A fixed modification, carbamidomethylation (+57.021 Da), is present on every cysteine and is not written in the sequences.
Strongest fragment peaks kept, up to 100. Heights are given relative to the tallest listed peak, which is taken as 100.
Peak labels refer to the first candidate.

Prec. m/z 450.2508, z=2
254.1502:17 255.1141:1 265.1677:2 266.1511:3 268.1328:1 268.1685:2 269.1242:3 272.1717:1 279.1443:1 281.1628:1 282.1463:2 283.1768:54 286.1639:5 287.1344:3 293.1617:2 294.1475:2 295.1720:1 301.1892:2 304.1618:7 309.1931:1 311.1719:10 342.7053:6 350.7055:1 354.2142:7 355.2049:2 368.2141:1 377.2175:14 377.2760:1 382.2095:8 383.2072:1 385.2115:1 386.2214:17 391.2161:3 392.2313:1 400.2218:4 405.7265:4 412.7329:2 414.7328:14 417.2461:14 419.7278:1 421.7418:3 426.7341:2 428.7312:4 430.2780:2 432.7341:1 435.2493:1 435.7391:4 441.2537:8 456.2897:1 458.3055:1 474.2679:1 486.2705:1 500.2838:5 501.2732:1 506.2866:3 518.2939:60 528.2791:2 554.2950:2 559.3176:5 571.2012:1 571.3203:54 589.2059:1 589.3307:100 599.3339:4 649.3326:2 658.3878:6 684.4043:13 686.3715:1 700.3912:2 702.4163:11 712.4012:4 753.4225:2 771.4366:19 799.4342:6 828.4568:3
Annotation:
y_2 304.16
y_3 417.25
y_4 518.29
y_7++ 421.74
b_4 382.21
y_2-NH3 287.13
y_3-NH3 400.22
y_4-H2O 500.28
y_7-H2O++ 412.73
a_4 354.21
Possible sequences: {"GPQVTIER": "very likely"}
Elemental formula: C38H66N12O13; Calculated monoisotopic mass: 898.4872 Da; Precursor mass error: -0.2 ppm; Matched intensity: 20%; Bond coverage: 4 of 7; Source protein: Outer membrane protein assembly factor BamA (MXAN_4728, Q1D383); Measured neutral mass: 898.487 Da

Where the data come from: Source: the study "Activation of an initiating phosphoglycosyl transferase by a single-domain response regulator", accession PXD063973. The sample analysed here came from Myxococcus xanthus DK 1622. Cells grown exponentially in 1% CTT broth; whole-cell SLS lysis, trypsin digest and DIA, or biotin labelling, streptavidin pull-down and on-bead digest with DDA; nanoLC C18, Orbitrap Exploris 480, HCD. Digestion enzyme: trypsin. Recorded with HCD fragmentation (instrument: Orbitrap Exploris 480).